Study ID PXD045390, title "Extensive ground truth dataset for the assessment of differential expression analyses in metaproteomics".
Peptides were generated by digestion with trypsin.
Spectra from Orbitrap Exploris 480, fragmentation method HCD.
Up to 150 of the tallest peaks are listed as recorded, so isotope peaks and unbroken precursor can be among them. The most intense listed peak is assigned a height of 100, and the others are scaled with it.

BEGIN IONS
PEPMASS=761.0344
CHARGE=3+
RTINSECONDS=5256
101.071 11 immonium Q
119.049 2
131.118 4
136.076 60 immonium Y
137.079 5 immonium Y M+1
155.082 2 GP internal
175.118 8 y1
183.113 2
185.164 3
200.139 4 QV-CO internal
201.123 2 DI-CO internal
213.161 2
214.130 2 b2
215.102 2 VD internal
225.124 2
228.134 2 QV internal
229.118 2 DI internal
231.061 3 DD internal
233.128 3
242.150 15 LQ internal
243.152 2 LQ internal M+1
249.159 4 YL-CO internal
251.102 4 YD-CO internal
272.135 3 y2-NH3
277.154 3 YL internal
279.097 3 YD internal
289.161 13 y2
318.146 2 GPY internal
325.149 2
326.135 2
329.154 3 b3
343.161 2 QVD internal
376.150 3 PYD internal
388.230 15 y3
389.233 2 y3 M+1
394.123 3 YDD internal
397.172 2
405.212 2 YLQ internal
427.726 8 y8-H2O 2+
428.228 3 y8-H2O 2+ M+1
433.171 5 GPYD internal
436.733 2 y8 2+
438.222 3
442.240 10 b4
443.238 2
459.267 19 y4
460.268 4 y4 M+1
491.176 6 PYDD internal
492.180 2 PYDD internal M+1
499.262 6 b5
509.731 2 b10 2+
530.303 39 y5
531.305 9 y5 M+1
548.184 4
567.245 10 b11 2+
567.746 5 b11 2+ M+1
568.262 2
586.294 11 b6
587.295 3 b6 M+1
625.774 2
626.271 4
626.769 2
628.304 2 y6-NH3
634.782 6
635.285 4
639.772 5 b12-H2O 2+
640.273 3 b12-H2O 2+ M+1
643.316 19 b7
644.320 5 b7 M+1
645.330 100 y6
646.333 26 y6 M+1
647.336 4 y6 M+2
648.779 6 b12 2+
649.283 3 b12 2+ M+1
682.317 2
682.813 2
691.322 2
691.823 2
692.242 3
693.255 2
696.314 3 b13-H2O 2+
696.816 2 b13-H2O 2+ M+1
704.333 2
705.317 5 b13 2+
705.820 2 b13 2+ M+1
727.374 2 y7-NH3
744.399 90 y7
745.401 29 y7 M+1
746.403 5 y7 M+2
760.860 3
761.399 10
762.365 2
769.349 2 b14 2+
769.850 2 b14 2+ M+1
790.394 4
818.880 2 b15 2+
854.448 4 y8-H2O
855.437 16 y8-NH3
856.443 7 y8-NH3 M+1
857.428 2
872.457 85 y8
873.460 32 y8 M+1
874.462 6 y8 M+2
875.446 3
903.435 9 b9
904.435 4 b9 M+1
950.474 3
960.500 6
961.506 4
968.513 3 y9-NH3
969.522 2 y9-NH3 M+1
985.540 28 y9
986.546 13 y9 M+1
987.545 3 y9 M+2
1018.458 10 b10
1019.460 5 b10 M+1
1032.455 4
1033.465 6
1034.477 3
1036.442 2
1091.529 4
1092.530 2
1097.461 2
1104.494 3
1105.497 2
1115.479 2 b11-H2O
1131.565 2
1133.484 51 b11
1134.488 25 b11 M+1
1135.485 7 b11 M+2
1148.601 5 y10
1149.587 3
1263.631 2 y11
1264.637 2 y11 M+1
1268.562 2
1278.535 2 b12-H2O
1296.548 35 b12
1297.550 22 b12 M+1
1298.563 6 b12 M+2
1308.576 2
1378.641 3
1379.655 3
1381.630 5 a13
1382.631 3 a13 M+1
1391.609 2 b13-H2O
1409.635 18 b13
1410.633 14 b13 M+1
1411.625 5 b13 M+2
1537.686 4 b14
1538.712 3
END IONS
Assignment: GRDIGSGPYDDYLQVDAAVNR
Estimated confidence: high, 99%
Could also be: nothing close
Elemental formula: C97H149N29O35 | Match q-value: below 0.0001 | Residues whose order the peaks leave open: G1-R2, P8-Y9